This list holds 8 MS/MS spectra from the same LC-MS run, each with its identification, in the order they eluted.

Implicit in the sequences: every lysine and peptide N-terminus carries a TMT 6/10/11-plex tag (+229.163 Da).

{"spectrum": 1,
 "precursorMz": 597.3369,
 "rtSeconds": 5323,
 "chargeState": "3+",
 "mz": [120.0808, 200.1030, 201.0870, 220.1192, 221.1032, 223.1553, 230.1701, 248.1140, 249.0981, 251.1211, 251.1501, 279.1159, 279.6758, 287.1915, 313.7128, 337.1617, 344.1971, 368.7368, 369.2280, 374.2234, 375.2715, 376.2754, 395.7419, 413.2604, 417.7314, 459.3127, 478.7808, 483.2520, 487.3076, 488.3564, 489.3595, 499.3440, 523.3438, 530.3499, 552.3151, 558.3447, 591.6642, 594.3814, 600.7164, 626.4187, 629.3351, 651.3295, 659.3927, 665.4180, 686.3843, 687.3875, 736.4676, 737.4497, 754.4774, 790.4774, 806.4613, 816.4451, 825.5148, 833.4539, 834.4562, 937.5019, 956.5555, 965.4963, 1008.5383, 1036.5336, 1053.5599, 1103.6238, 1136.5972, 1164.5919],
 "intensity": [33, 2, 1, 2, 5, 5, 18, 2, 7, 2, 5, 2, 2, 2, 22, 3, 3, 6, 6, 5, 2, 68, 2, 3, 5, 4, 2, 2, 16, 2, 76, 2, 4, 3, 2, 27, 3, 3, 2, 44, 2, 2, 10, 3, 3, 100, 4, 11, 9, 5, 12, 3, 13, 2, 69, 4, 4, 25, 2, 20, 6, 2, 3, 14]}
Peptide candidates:
1) GSLAEFMAQHLK (high)
What each peak is: 120.0808 F immonium | 200.1030 internal-AQ | 201.0870 internal-AE | 223.1553 internal-HL-28 | 230.1701 cleaved tag | 251.1211 internal-FM-28 | 251.1501 internal-HL | 279.1159 internal-FM | 287.1915 b1 | 313.7128 y3^2 | 337.1617 internal-AQH | 369.2280 y4-17^2 | 374.2234 b2 | 376.2754 y1 | 413.2604 y5^2 | 459.3127 a3 | 478.7808 y6^2 | 487.3076 b3 | 489.3595 y2 | 530.3499 a4 | 552.3151 y7^2 | 558.3447 b4 | 591.6642 parent-17^3 | 626.4187 y3 | 651.3295 b10^2 | 659.3927 a5 | 687.3875 b5 | 736.4676 y4-18 | 737.4497 y4-17 | 754.4774 y4 | 806.4613 a6 | 816.4451 b6-18 | 825.5148 y5 | 834.4562 b6 | 937.5019 a7 | 956.5555 y6 | 965.4963 b7 | 1008.5383 a8 | 1036.5336 b8 | 1103.6238 y7 | 1136.5972 a9 | 1164.5919 b9

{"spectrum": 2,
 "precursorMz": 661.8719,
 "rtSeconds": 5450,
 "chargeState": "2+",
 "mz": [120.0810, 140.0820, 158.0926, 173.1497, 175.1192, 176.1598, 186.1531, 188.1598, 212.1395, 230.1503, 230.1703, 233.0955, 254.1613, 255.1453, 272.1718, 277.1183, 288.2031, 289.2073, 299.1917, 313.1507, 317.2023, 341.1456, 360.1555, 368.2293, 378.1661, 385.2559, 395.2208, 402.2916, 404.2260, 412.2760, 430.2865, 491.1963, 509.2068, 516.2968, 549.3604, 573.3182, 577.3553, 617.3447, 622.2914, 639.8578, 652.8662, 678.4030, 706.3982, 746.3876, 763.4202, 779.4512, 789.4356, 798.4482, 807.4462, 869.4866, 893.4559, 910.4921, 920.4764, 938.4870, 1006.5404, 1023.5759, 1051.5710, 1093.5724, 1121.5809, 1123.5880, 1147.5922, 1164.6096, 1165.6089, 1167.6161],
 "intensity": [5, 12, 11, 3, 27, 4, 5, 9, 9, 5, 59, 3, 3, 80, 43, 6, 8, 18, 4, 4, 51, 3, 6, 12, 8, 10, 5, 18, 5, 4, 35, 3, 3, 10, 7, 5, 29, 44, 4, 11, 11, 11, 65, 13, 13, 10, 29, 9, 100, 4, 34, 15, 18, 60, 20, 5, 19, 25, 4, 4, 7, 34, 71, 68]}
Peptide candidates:
1) SIFETMLPR (high)
What each peak is: 120.0810 F immonium | 158.0926 y1-17 | 175.1192 y1 | 230.1703 cleaved tag | 233.0955 internal-TM | 254.1613 y2-18 | 255.1453 y2-17 | 272.1718 y2 | 277.1183 internal-FE | 289.2073 a1 | 317.2023 b1 | 360.1555 internal-FET-18 | 368.2293 y3-17 | 378.1661 internal-FET | 385.2559 y3 | 402.2916 a2 | 412.2760 b2-18 | 430.2865 b2 | 509.2068 internal-FETM | 516.2968 y4 | 549.3604 a3 | 577.3553 b3 | 617.3447 y5 | 652.8662 parent-18^2 | 678.4030 a4 | 706.3982 b4 | 746.3876 y6 | 779.4512 a5 | 789.4356 b5-18 | 807.4462 b5 | 893.4559 y7 | 910.4921 a6 | 920.4764 b6-18 | 938.4870 b6 | 1006.5404 y8 | 1023.5759 a7 | 1051.5710 b7

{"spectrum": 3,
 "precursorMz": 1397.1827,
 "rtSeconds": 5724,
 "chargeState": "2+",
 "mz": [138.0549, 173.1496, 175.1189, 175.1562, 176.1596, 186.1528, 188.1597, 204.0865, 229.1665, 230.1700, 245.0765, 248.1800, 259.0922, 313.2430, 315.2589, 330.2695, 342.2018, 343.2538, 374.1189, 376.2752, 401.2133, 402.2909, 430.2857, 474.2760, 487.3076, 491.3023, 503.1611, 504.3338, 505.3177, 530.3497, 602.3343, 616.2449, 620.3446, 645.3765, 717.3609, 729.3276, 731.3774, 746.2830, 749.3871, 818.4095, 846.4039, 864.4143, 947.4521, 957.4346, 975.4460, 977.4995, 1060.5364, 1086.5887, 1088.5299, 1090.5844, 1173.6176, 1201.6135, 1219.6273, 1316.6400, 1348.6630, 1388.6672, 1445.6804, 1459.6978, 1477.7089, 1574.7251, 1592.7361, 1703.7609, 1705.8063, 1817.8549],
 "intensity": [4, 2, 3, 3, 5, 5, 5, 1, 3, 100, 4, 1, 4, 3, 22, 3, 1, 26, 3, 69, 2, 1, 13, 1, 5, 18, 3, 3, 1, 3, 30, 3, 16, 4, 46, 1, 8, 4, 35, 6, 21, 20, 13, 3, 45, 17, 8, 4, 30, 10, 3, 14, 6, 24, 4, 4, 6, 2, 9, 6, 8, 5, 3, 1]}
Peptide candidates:
1) ISGDDEELIDEEELLDEEDK (high)
What each peak is: 230.1700 cleaved tag | 245.0765 internal-DE | 259.0922 internal-EE | 315.2589 a1 | 342.2018 internal-LID | 343.2538 b1 | 374.1189 internal-DEE | 376.2752 y1 | 402.2909 a2 | 430.2857 b2 | 474.2760 y2-17 | 487.3076 b3 | 491.3023 y2 | 503.1611 internal-DEEE | 602.3343 b4 | 620.3446 y3 | 717.3609 b5 | 731.3774 y4-18 | 749.3871 y4 | 818.4095 a6 | 846.4039 b6 | 864.4143 y5 | 947.4521 a7 | 957.4346 b7-18 | 975.4460 b7 | 977.4995 y6 | 1060.5364 a8 | 1088.5299 b8 | 1090.5844 y7 | 1173.6176 a9 | 1201.6135 b9 | 1219.6273 y8 | 1316.6400 b10 | 1348.6630 y9 | 1388.6672 parent-17^2 | 1445.6804 b11 | 1459.6978 y10-18 | 1477.7089 y10 | 1574.7251 b12 | 1592.7361 y11 | 1703.7609 b13 | 1705.8063 y12

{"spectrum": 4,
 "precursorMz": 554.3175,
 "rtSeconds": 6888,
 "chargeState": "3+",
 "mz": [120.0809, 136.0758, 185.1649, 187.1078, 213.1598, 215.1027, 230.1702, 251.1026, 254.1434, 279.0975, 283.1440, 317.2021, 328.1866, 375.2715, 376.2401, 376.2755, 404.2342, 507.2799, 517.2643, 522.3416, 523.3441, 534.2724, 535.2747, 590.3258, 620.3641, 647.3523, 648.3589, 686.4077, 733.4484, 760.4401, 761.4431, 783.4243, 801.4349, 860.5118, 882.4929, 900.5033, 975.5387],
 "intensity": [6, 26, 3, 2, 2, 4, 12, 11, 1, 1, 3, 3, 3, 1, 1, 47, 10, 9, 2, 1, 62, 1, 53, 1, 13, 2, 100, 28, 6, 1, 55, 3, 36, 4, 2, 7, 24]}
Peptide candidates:
1) SSMLLVDYFK (high)
What each peak is: 120.0809 F immonium | 136.0758 Y immonium | 185.1649 internal-LV-28 | 187.1078 internal-VD-28 | 213.1598 internal-LV | 215.1027 internal-VD | 230.1702 cleaved tag | 251.1026 internal-DY-28 | 279.0975 internal-DY | 317.2021 b1 | 328.1866 internal-LVD | 376.2401 a2 | 376.2755 y1 | 404.2342 b2 | 507.2799 a3 | 517.2643 b3-18 | 523.3441 y2 | 535.2747 b3 | 620.3641 a4 | 648.3589 b4 | 686.4077 y3 | 733.4484 a5 | 761.4431 b5 | 783.4243 y4-18 | 801.4349 y4 | 860.5118 b6 | 882.4929 y5-18 | 900.5033 y5 | 975.5387 b7

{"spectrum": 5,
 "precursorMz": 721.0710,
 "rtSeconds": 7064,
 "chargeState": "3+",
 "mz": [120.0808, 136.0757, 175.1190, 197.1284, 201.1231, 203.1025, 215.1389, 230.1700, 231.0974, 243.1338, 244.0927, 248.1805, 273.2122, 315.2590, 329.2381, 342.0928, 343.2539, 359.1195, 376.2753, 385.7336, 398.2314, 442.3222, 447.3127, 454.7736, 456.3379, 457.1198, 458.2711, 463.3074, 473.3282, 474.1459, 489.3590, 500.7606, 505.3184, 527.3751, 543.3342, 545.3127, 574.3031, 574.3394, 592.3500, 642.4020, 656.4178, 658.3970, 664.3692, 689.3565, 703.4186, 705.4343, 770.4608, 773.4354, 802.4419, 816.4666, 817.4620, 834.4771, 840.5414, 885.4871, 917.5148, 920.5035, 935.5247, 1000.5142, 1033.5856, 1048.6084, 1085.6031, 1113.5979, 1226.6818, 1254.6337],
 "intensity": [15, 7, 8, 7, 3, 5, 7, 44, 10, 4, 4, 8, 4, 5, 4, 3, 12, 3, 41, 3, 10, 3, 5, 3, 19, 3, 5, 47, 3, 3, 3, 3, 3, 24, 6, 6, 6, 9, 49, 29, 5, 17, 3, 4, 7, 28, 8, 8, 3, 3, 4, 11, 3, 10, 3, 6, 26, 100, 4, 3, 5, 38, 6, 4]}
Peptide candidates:
1) LLADQDDLITEIESK (high)
What each peak is: 197.1284 internal-IT-18 | 203.1025 internal-TE-28 | 215.1389 internal-IT | 230.1700 cleaved tag | 231.0974 internal-TE | 243.1338 internal-EI | 244.0927 internal-DQ | 315.2590 a1 | 343.2539 b1 | 359.1195 internal-DQD | 376.2753 y1 | 456.3379 b2 | 463.3074 y2 | 474.1459 internal-DQDD | 527.3751 b3 | 574.3394 y3-18 | 592.3500 y3 | 642.4020 b4 | 705.4343 y4 | 770.4608 b5 | 816.4666 y5-18 | 834.4771 y5 | 885.4871 b6 | 917.5148 y6-18 | 935.5247 y6 | 1000.5142 b7 | 1048.6084 y7 | 1085.6031 a8 | 1113.5979 b8 | 1226.6818 b9

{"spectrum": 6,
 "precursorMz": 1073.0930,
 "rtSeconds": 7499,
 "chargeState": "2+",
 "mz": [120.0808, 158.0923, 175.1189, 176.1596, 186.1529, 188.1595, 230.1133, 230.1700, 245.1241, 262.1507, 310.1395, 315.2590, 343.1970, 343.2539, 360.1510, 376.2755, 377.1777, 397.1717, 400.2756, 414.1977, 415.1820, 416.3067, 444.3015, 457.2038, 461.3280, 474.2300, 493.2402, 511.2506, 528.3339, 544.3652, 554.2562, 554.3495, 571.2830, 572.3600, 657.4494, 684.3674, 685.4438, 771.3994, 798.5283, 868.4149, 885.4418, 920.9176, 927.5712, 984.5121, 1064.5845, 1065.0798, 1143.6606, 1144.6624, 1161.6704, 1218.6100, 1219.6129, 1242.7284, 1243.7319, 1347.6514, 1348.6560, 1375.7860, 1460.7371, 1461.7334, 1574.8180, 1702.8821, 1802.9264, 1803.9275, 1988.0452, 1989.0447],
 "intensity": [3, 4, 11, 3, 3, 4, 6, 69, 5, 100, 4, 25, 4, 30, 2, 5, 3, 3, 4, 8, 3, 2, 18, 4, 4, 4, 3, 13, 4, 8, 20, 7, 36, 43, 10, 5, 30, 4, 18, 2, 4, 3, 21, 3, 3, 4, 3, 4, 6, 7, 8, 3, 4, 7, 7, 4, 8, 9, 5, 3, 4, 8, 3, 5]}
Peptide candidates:
1) ITQIIEFSVNSLPPDSR (high)
What each peak is: 120.0808 F immonium | 158.0923 y1-17 | 175.1189 y1 | 230.1133 internal-TQ | 230.1700 cleaved tag | 245.1241 y2-17 | 262.1507 y2 | 310.1395 internal-PPD | 315.2590 a1 | 343.1970 internal-TQI | 343.2539 b1 | 360.1510 y3-17 | 377.1777 y3 | 397.1717 internal-PPDS | 416.3067 a2 | 444.3015 b2 | 457.2038 y4-17 | 474.2300 y4 | 544.3652 a3 | 554.2562 y5-17 | 554.3495 b3-18 | 571.2830 y5 | 572.3600 b3 | 657.4494 a4 | 684.3674 y6 | 685.4438 b4 | 771.3994 y7 | 798.5283 b5 | 868.4149 y8-17 | 885.4418 y8 | 927.5712 b6 | 984.5121 y9 | 1064.5845 parent-17^2 | 1065.0798 parent-17^2 M+1 | 1143.6606 b8-18 | 1144.6624 b8-18 M+1 | 1161.6704 b8 | 1218.6100 y11 | 1219.6129 y11 M+1 | 1242.7284 b9-18 | 1243.7319 b9-18 M+1 | 1347.6514 y12 | 1348.6560 y12 M+1 | 1460.7371 y13 | 1461.7334 y13 M+1 | 1802.9264 y16 | 1803.9275 y16 M+1

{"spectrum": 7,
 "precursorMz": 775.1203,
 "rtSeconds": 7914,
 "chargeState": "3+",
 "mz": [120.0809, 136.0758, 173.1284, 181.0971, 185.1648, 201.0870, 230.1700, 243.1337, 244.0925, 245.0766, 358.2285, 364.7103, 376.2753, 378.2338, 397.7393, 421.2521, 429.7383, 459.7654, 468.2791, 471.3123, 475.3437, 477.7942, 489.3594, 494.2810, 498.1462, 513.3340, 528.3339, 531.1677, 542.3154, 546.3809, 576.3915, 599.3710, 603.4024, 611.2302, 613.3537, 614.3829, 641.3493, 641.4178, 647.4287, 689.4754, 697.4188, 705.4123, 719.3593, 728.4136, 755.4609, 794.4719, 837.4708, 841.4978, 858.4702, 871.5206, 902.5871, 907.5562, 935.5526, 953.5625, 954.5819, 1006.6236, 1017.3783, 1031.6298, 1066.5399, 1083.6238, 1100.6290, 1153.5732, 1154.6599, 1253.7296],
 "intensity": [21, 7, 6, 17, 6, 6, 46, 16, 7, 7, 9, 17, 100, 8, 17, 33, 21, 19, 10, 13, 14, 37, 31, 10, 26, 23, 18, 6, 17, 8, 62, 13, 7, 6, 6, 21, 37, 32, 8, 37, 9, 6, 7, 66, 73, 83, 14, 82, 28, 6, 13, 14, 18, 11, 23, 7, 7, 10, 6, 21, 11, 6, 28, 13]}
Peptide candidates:
1) QIQELIEAVVLPM[+15.9949]THK (high)
What each peak is: 230.1700 cleaved tag | 358.2285 b1 | 376.2753 y1 | 397.7393 y5-64^2 | 429.7383 y5^2 | 471.3123 b2 | 513.3340 y2 | 599.3710 b3 | 614.3829 y3 | 697.4188 y4-64 | 728.4136 b4 | 794.4719 y5-64 | 841.4978 b5 | 858.4702 y5 | 907.5562 y6-64 | 954.5819 b6 | 1006.6236 y7-64 | 1083.6238 b7 | 1154.6599 b8 | 1253.7296 b9

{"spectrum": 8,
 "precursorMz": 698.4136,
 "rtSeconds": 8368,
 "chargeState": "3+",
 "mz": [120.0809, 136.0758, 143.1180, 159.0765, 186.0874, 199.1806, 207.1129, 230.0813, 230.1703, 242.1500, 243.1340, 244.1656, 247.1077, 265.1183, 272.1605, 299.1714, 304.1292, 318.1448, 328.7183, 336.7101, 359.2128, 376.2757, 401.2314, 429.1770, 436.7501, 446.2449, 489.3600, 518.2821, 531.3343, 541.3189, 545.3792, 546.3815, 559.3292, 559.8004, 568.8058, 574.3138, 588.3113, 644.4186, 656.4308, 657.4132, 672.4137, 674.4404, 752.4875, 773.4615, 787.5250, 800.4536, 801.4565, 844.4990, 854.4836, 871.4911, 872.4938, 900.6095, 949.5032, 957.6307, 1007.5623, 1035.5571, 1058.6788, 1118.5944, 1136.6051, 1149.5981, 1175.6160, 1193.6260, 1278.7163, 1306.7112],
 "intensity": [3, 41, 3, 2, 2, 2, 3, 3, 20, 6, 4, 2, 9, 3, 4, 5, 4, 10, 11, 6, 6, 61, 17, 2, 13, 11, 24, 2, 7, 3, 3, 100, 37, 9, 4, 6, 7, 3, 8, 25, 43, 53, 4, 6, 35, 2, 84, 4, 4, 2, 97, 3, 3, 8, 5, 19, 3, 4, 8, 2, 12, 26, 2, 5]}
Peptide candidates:
1) ESILEAYTGIIQGLK (high)
What each peak is: 136.0758 Y immonium | 159.0765 internal-TG | 186.0874 internal-QG | 230.1703 cleaved tag | 242.1500 internal-IQ | 243.1340 internal-LE | 247.1077 internal-YT-18 | 265.1183 internal-YT | 272.1605 internal-TGI | 299.1714 internal-IQG | 359.2128 b1 | 376.2757 y1 | 446.2449 b2 | 489.3600 y2 | 531.3343 a3 | 541.3189 b3-18 | 546.3815 y3 | 559.3292 b3 | 644.4186 a4 | 656.4308 y4-18 | 657.4132 y4-17 | 672.4137 b4 | 674.4404 y4 | 773.4615 a5 | 787.5250 y5 | 801.4565 b5 | 844.4990 a6 | 854.4836 b6-18 | 872.4938 b6 | 900.6095 y6 | 957.6307 y7 | 1007.5623 a7 | 1035.5571 b7 | 1058.6788 y8 | 1118.5944 b8-18 | 1136.6051 b8 | 1175.6160 b9-18 | 1193.6260 b9 | 1278.7163 a10 | 1306.7112 b10

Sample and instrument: Sampled organism(s): Drosophila melanogaster. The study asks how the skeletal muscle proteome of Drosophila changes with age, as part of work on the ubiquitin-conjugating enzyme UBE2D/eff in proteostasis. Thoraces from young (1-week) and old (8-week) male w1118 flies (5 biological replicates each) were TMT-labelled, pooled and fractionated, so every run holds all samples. Thoraces (50 per sample) homogenised in 8 M urea, LysC/trypsin digestion, TMT 10-plex labelling, pooled, basic pH reverse-phase fractionation, acidic pH C18 nanoLC-MS/MS on Orbitrap Fusion, data-dependent HCD. Recorded for this sample: run type: fraction series; strain: w1118; material: thorax (skeletal muscle), male; mixed conditions: age 1 week and 8 weeks; fraction: 11. The peptides come from proteins digested with trypsin. Instrument = Orbitrap Fusion; fragmentation = HCD.